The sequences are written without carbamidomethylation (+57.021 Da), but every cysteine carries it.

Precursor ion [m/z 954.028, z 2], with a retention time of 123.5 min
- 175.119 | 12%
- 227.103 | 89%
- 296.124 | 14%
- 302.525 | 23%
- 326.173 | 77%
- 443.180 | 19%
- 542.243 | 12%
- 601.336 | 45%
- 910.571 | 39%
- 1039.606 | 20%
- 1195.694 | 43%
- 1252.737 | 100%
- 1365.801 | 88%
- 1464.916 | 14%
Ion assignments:
175.119 y1 +R
910.571 y8
1039.606 y9 +E
1195.694 y11 +GV
1252.737 y12 +G
1365.801 y13 +L
443.180 b4
542.243 b5 +V
296.124 b3-H2O
227.103 internal PE
326.173 internal PEV
Call: DTPEVLGGVEPLVEIIAR
Estimated confidence: high
Modified residues: none
Chemical formula: C85H143N21O28
Share of listed intensity explained: 86%
Protein: Flagellar motor switch protein FliG (fliG, A0AAD3ZYK3)
Location: 189-206
Order not shown by the fragments: D1-E4, G8-V9, P11-A17

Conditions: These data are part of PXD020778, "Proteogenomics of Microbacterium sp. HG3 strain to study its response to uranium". This sample is of Microbacterium sp. origin. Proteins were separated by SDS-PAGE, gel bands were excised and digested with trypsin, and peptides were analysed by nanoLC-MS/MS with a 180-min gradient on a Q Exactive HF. The sample: strain: HG3. Proteolytic enzyme: trypsin. Instrument: Q Exactive HF.